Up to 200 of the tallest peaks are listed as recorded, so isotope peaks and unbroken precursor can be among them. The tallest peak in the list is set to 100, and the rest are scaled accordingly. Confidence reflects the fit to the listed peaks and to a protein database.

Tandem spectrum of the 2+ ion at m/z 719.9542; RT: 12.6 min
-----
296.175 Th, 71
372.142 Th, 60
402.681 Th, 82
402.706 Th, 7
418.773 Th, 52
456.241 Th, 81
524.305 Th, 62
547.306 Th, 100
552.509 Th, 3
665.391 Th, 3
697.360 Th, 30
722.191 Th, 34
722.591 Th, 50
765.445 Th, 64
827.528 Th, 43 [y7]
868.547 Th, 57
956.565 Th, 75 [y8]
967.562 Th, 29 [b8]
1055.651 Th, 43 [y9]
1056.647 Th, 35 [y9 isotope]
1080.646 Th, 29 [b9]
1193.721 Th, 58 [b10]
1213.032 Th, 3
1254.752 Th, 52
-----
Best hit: K(+57.02)VVVEQLNLLVK (long shot); else (+57.02)-KVVVEQLNLLVK (long shot)
The site of the modification is ambiguous.
Measured neutral mass: 1437.894 Da

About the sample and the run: Source species: Mus musculus. For digestion, trypsin was used.